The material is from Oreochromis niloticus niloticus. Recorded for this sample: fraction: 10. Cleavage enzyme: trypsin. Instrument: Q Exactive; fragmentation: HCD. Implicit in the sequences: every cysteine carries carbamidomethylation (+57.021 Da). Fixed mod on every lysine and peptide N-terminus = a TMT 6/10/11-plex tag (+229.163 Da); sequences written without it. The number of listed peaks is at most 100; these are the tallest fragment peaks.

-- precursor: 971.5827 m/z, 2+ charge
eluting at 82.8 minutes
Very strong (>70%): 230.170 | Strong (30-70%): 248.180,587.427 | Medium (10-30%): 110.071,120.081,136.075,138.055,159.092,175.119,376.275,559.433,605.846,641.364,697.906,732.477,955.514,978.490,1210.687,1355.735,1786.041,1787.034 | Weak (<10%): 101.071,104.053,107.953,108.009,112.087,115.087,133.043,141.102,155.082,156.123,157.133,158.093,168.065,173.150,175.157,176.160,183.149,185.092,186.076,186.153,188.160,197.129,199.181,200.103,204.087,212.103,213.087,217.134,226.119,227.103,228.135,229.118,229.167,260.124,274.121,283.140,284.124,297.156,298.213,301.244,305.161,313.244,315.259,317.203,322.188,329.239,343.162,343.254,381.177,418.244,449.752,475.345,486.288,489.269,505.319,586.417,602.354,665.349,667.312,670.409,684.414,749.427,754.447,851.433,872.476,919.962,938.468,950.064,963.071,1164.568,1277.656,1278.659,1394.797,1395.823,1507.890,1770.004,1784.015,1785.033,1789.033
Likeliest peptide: KPFTYDALLLFR
Estimated confidence: almost certain
Elemental formula: C89[13C]8H150N18[15N]2O21
Mass error: +0.8 ppm
Bonds covered: 7 of 11
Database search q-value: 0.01
Protein: Ependymin-like 1 (LOC100699219, A0A669E4D2)
Measured neutral mass: 1941.151 Da
Residues whose order the peaks leave open: P2-D6
Fragment matches: 112.087 Imm-R-NH3, 120.081 Imm-F, 136.075 Imm-Y, 158.093 y1-NH3, 175.119 y1, 230.170 intact tag, 298.213 internal-ALL, 305.161 y2-NH3, 322.188 y2, 418.244 y3-NH3, 559.433 a1, 587.427 b1, 605.846 b6++, 641.364 b7++, 697.906 b8++, 732.477 y6, 754.447 b9++, 963.071 p-NH3++, 1210.687 b6, 1355.735 y11, 1394.797 b8, 1507.890 b9